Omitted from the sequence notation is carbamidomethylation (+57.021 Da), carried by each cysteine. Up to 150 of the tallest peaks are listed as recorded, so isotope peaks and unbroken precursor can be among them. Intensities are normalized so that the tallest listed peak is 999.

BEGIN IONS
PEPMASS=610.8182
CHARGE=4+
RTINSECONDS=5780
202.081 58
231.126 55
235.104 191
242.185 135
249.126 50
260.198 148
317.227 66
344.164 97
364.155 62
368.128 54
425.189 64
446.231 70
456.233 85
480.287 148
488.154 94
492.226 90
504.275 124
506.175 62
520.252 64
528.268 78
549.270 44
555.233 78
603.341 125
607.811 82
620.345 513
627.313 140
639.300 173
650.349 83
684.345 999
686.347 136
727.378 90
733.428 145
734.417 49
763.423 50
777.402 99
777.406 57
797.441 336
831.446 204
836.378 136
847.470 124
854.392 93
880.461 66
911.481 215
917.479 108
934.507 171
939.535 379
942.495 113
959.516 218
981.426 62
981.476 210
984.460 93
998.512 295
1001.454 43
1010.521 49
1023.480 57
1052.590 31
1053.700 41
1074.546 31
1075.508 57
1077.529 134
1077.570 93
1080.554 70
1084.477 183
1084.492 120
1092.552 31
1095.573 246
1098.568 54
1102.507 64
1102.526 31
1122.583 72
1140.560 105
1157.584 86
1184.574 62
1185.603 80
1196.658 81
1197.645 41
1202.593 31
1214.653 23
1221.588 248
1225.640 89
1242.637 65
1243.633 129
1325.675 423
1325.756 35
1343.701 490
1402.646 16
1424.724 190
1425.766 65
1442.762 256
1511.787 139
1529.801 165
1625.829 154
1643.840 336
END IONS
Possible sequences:
* LKPHEFQGGTFTVSNLGM(ox)YGIK	99%
PTMs: oxidation on M18
Chemical formula: C111H170N28O32S
Calculated monoisotopic mass: 2439.2257 Da
Precursor mass error: +7.4 ppm
Intensity explained: 54%
Bond coverage: 13 of 21
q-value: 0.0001
Observed mass: 2439.244 Da
Peak identities: b2 242.185 | internal-TF 249.126 | y2 260.198 | y3 317.227 | internal-GM(ox)Y 368.128 | y8(2+) 456.233 | y4 480.287 | y6-64 620.345 | y5 627.313 | y6 684.345 | y7-64 733.428 | b6-18 734.417 | y7 797.441 | y8-64 847.470 | b7 880.461 | y8 911.481 | y9-64 934.507 | y9-17 981.476 | y9 998.512 | b10-18 1077.529 | y10-17 1080.554 | b10 1095.573 | b11 1242.637 | b12-18 1325.675 | b12 1343.701 | b13-18 1424.724 | b13 1442.762 | b14-18 1511.787 | b14 1529.801 | b15-18 1625.829 | b15 1643.840

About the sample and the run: Derived from Xenopus laevis. The sample: material: chromatin immunoprecipitate from sperm nuclei replicated in egg extract; extract: formaldehyde cross-linked chromatin immunoprecipitation, in-gel tryptic digest. Proteolysis: trypsin. Measured on TripleTOF 4600.